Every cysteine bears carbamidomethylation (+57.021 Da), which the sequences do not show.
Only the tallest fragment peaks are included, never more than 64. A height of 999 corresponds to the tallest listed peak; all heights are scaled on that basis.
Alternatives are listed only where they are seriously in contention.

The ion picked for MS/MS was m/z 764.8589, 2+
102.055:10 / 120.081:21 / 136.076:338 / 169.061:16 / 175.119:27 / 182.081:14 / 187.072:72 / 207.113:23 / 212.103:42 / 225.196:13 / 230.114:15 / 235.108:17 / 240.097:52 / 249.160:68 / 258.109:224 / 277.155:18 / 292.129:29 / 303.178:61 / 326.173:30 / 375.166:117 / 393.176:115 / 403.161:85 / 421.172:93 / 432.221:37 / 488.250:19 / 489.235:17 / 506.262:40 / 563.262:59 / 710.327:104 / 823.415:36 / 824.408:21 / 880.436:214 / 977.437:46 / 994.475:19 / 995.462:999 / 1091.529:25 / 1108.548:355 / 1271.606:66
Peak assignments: 175.119 is y1 +R, 303.178 is y3 +GA, 432.221 is y4 +E, 563.262 is y5 +M, 710.327 is y6 +F, 823.415 is y7 +L, 880.436 is y8 +G, 995.462 is y9 +N[+0.9840], 1108.548 is y10 +I, 1271.606 is y11 +Y, 187.072 is b2 +EG, 258.109 is b3 +A, 421.172 is b4 +Y, 489.235 is y9-18^2+, 1091.529 is y10-17, 169.061 is b2-18, 240.097 is b3-18, 403.161 is b4-18, 102.055 is a1, 230.114 is a3, 393.176 is a4, 207.113 is int AY-28, 235.108 is int AY, 249.160 is int YI-28, 277.155 is int YI, 292.129 is int GAY, 120.081 is Imm-F, 136.076 is Imm-Y
Best hit: EGAYIN[+0.9840]GLFMEGAR (prob. 0.99)
Molecular formula: C67H101N17O22S | Matched intensity: 90% | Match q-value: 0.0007 | Protein match: Male fertility factor kl5 (kl-5, Q5LJN5) | Position in protein: 4467-4480 | Precursor neutral mass: 1527.703 Da

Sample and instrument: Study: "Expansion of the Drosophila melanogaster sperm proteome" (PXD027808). The sample analysed here came from Drosophila melanogaster. The digesting enzyme was trypsin. Which instrument? Q Exactive.